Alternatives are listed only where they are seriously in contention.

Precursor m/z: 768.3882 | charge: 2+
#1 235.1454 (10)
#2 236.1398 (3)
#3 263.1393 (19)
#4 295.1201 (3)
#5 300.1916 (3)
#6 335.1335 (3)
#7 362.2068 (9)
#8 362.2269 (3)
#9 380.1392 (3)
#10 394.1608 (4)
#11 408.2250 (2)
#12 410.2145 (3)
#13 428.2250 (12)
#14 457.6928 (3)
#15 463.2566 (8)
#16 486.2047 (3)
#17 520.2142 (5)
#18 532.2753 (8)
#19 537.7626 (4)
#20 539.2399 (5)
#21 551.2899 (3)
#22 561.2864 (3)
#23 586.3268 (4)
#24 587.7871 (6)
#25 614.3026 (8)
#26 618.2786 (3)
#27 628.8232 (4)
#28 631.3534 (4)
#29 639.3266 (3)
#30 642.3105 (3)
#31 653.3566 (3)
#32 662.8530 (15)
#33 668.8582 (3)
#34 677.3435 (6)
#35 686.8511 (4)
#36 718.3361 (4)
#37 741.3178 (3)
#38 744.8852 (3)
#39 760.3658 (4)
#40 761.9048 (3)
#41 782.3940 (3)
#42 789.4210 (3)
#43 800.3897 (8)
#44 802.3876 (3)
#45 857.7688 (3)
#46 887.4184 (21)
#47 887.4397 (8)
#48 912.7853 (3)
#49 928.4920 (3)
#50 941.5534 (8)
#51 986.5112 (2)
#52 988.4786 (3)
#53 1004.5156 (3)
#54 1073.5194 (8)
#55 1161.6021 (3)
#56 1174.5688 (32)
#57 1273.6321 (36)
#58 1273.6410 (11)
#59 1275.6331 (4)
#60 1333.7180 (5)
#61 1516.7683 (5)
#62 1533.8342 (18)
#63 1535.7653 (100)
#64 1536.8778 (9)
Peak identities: {"y3 +SH(cam)K": 428.2250, "y4 +W": 614.3026, "y5 +W": 800.3897, "y6 +S": 887.4184, "y8 +SV": 1073.5194, "y9 +T": 1174.5688, "y9^2": 587.7871, "y10 +V": 1273.6321, "y11^2 +V": 686.8511, "b2 +YV": 263.1393, "b3 +V": 362.2068, "b4 +T": 463.2566, "y3-18": 410.2145, "b5-18": 532.2753, "b6-18": 631.3534, "a2": 235.1454, "prec": 1535.7653, "int. VVT": 300.1916}
Proposed sequence: YVVTSVSWWSH(cam)K, 0.70

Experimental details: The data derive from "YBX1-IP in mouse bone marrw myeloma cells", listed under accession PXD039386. The sample originates from Mus musculus. Proteins interacting with YBX1 were immunoprecipitated from total lysate of mouse bone marrow myeloma cells using a YBX1 antibody and identified by mass spectrometry. Sample conditions: material: bone marrow myeloma cells; treatment: immunoprecipitation with anti-YBX1 antibody; extract: YBX1 immunoprecipitate, in-gel trypsin digest. Enzymatic digestion was performed using trypsin. Fragmentation by CID; spectra measured on Q Exactive HF.